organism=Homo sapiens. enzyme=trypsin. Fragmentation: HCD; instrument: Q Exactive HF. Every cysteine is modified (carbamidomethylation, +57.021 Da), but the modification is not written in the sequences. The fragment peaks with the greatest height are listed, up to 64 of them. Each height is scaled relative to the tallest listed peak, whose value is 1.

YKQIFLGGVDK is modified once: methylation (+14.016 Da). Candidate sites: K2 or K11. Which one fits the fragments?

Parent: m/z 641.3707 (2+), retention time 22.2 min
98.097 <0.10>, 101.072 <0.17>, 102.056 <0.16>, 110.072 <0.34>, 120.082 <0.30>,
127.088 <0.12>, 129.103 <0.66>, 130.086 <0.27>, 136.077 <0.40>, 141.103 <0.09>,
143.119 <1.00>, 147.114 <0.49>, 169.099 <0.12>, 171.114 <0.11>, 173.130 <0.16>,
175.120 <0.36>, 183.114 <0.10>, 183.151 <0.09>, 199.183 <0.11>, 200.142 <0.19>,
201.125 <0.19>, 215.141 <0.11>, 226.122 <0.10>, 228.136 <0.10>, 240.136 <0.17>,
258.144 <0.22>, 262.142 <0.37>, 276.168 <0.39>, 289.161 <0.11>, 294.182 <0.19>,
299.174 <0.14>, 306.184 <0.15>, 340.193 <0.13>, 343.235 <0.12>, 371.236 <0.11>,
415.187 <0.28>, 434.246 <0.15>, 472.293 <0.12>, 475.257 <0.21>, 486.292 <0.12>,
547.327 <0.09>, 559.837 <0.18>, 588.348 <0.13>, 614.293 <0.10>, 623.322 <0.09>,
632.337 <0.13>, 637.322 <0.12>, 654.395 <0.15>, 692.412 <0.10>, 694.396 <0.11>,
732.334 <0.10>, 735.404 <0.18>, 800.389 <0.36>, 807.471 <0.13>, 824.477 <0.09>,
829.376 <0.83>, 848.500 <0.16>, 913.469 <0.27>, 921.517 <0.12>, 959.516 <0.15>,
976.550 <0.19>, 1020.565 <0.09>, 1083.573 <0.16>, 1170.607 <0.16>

The site is K2: YK[Methyl]QIFLGGVDK. The signal assigned to y1 at 147.114, y2 at 262.142 and y5 at 475.257 is compatible with K2 and not with K11.

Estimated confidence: highly likely
Annotated peaks:
147.114: y1 +K
262.142: y2 +D
475.257: y5 +GGV
588.348: y6 +L
735.404: y7 +F
848.500: y8 +I
976.550: y9 +Q
559.837: y10++ +K[Methyl]
306.184: b2 +YK[Methyl]
434.246: b3 +Q
547.327: b4 +I
694.396: b5 +F
807.471: b6 +L
921.517: b8 +GG
129.103: y1-H2O
130.086: y1-NH3
959.516: y9-NH3
289.161: b2-NH3
228.136: internal LGG
101.072: imm(Q)
120.082: imm(F)
136.077: imm(Y)